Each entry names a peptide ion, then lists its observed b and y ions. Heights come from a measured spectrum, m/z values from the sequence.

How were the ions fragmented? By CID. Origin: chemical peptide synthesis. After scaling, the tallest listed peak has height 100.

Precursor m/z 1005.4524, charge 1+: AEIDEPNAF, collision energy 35
351.166	1	y3
448.219	100	y4
558.241	8	b5
577.262	8	y5
655.293	2	b6
692.289	8	y6
769.336	8	b7
805.373	16	y7
840.373	81	b8

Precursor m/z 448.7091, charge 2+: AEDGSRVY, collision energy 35
182.081	17	y1
201.087	38	b2
281.150	5	y2
316.114	14	b3
348.669	2	y6²⁺
358.172	5	b7²⁺
373.135	2	b4
413.190	5	y7²⁺
437.251	4	y3
524.283	5	y4
581.304	21	y5
616.269	7	b6
696.331	100	y6
715.337	30	b7

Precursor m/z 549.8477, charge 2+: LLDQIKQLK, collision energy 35
227.175	17	b2
258.679	2	y4²⁺
260.197	11	y2
315.221	2	y5²⁺
342.202	12	b3
379.250	8	y6²⁺
388.255	18	y3
420.253	4	b7²⁺
436.764	100	y7²⁺
470.261	20	b4
476.795	7	b8²⁺
493.306	54	y8²⁺
516.350	41	y4
583.345	15	b5
629.434	28	y5
711.440	6	b6
757.493	23	y6
839.499	14	b7
872.520	69	y7
952.583	28	b8
985.604	4	y8

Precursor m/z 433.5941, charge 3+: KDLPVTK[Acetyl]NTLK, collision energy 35
147.113	18	y1
227.637	5	b4²⁺
244.129	1	b2
260.197	10	y2
277.171	40	b5²⁺
323.200	20	y5²⁺
327.695	45	b6²⁺
357.213	16	b3
361.245	8	y3
373.724	96	y6²⁺
412.747	13	b7²⁺
423.258	4	y7²⁺
454.266	89	b4
469.769	4	b8²⁺
471.785	19	y8²⁺
475.287	38	y4
520.293	25	b9²⁺
528.327	21	y9²⁺
553.334	82	b5
576.835	58	b10²⁺
585.840	4	y10²⁺
645.393	47	y5
654.382	9	b6
746.441	100	y6
824.488	1	b7
1039.578	2	b9

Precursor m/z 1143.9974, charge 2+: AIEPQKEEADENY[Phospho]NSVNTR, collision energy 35
390.210	5	y3
489.278	2	y4
576.310	5	y5
690.353	5	y6
796.420	4	b7
799.325	2	b13²⁺
874.860	6	y14²⁺
925.463	5	b8
933.383	3	y7
938.889	22	y15²⁺
987.415	100	y16²⁺
996.500	4	b9
1047.426	10	y8
1051.937	1	y17²⁺
1111.527	19	b10
1176.468	5	y9
1240.569	2	b11
1291.495	11	y10
1354.612	2	b12
1362.532	11	y11
1491.575	5	y12
1597.642	2	b13
1620.617	4	y13
1711.685	2	b14
1748.712	2	y14
1897.785	2	b16
1973.824	1	y16

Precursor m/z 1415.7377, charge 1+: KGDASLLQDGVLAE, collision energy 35
459.220	1	b5
572.304	8	b6
685.388	21	b7
731.357	3	y7
813.446	19	b8
844.441	3	y8
928.473	100	b9
957.525	1	y9
985.495	6	b10
1084.563	69	b11
1115.594	3	y11
1197.647	76	b12
1268.684	97	b13
1287.643	5	y13

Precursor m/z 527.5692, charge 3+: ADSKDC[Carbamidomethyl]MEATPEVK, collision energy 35
187.071	14	b2
188.116	1	y3²⁺
236.642	3	y4²⁺
246.181	12	y2
274.103	1	b3
287.166	4	y5²⁺
322.684	2	y6²⁺
339.132	1	b6²⁺
387.206	5	y7²⁺
402.198	1	b4
404.652	13	b7²⁺
452.726	5	y8²⁺
469.173	54	b8²⁺
472.277	50	y4
504.692	27	b9²⁺
517.225	5	b5
532.741	1	y9²⁺
555.216	21	b10²⁺
573.324	41	y5
590.255	1	y10²⁺
644.361	75	y6
654.302	4	y11²⁺
668.263	4	b12²⁺
677.256	9	b6
697.818	100	y12²⁺
717.797	7	b13²⁺
755.332	21	y13²⁺
773.404	31	y7
808.296	11	b7
937.339	4	b8
1008.376	2	b9
1109.424	2	b10

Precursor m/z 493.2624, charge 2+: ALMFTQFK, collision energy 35
185.128	23	b2
294.181	6	y2
316.169	13	b3
401.202	48	y6²⁺
422.240	6	y3
457.744	4	y7²⁺
463.237	8	b4
523.287	17	y4
564.285	3	b5
670.356	48	y5
692.344	4	b6
801.396	100	y6
839.412	5	b7

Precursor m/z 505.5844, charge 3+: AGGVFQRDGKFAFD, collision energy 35
186.087	4	b3
281.113	2	y2
285.156	11	b4
358.696	1	b7²⁺
416.209	3	b8²⁺
432.224	4	b5
478.235	10	y8²⁺
542.265	10	y9²⁺
560.283	1	b6
582.301	1	b11²⁺
615.799	100	y10²⁺
617.820	12	b12²⁺
627.314	5	y5
665.333	14	y11²⁺
684.335	4	y6
691.354	27	b13²⁺
693.844	51	y12²⁺
722.354	31	y13²⁺
799.362	2	y7

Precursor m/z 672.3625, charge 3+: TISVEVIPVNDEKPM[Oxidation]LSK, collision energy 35
215.139	4	b2
302.171	1	b3
530.282	2	b5
539.266	1	y9²⁺
629.350	2	b6
637.326	12	y11²⁺
693.869	12	y12²⁺
743.403	14	y13²⁺
807.924	28	y14²⁺
857.458	9	y15²⁺
900.974	100	y16²⁺

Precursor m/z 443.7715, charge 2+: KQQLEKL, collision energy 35
132.102	7	y1
257.161	10	b2
260.197	36	y2
314.177	2	b5²⁺
378.224	34	b6²⁺
379.724	16	y6²⁺
385.219	10	b3
389.239	11	y3
498.303	16	b4
502.324	13	y4
627.346	100	b5
630.382	23	y5
755.441	36	b6
758.441	49	y6